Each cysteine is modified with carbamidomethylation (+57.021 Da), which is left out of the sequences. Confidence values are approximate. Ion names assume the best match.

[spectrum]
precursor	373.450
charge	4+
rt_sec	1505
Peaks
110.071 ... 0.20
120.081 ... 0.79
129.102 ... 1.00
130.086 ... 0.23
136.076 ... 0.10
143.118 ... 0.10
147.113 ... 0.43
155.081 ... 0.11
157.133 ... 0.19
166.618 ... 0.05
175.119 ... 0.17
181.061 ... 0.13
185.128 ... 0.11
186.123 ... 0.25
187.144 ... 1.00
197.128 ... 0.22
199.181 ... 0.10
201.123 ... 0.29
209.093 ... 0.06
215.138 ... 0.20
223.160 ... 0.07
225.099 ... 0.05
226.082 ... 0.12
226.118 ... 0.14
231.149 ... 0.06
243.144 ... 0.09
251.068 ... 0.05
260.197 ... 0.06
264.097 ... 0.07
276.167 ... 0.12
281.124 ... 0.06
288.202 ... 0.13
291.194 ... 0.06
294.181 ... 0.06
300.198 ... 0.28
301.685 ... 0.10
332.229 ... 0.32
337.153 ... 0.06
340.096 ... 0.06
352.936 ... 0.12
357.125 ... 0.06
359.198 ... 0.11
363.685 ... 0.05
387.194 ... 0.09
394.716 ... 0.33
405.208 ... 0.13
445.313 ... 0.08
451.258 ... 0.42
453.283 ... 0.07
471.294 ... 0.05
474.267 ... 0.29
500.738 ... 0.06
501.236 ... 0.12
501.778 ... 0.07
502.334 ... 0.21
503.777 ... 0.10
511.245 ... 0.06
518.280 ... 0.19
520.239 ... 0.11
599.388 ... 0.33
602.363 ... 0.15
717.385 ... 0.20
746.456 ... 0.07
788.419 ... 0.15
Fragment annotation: 147.113 -> y1 +K | 332.229 -> y3 +GK | 166.618 -> y3^2 | 445.313 -> y4 +L | 223.160 -> y4^2 | 502.334 -> y5 +G | 599.388 -> y6 +P | 300.198 -> y6^2 | 746.456 -> y7 +F | 129.102 -> y1-H2O | 130.086 -> y1-NH3 | 225.099 -> b2-H2O | 226.082 -> b2-NH3 | 357.125 -> b3-NH3 | 453.283 -> internal-PGLGK | 120.081 -> F immonium
Peptide matches:
* QNMENKFPGLGKK (confidence 0.99)
PTMs: none; Chemical formula: C65H107N19O19S; Calculated mass: 1489.7711 Da; Share of listed intensity explained: 37%; Backbone bonds with an ion: 6 of 12; Protein match: Inositol polyphosphate 1-phosphatase (Inpp1, P49442); Position in protein: 63-75; Species: Mus musculus; Precursor neutral mass: 1489.771 Da; Order not fixed by the main ion series: Q1-K6, G11-K12

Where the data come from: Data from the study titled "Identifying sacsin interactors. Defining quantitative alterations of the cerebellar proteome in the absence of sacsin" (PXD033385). Species listed for the study: Homo sapiens and Mus musculus. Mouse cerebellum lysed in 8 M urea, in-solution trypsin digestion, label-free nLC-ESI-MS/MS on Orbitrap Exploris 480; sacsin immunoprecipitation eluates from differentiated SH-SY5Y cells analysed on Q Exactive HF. Recorded for this sample: strain: C57BL/6; material: cerebellum; genotype: wild type; extract: whole tissue lysate (8 M urea); method: Orbitrap Exploris 480. For digestion, trypsin was used. Which fragmentation method? HCD.